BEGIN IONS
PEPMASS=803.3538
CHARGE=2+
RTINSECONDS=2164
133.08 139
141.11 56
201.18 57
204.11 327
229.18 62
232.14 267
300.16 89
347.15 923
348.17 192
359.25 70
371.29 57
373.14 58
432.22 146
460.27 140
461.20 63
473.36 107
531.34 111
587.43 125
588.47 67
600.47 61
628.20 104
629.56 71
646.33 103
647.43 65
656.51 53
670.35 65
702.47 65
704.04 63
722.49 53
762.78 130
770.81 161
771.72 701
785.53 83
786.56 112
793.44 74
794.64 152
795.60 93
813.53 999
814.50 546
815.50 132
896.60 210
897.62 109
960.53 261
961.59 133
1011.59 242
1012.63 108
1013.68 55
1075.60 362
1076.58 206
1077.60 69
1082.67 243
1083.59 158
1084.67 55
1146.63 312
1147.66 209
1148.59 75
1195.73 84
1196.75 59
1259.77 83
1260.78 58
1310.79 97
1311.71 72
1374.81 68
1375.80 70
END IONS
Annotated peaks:
y3 +RLA	359.25
y4 +N	473.36
y5 +N	587.43
y7 +PE	813.53
y8 +M[Oxidation]	960.53
y9 +D	1075.60
y10 +A	1146.63
y11 +L	1259.77
y12 +D	1374.81
b2 +C[Carbamidomethyl]A	232.14
b3 +D	347.15
b4 +L	460.27
b5 +A	531.34
b6 +D	646.33
b7 +M[Oxidation]	793.44
b12 2+	702.47
b6-H2O	628.20
a1	133.08
a2	204.11
a4	432.22
precursor-H2O 2+	794.64
y7 isotope	814.50
y8 isotope	961.59
y9 isotope	1076.58
y10 isotope	1147.66
y11 isotope	1260.78
Call: C[Carbamidomethyl]ADLADM[Oxidation]PENNRLA
Match confidence: very high
Formula: C63H104N20O25S2 | Monoisotopic mass: 1604.6923 Da | Matched intensity: 59% | From protein: Transmembrane protein (TGME49_277920, A0A125YJC5) | Residues: 77-90 | Species: Toxoplasma gondii | Measured neutral mass: 1604.693 Da | Stretches of unproven order: C1-A2, P8-E9, L13-A14

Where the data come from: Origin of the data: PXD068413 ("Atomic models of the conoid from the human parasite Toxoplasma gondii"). Species of origin: Toxoplasma gondii. The protein sample was treated with trypsin for digestion. What were the spectra measured on? Orbitrap Eclipse. Fragment tolerance: 0.5 m/z.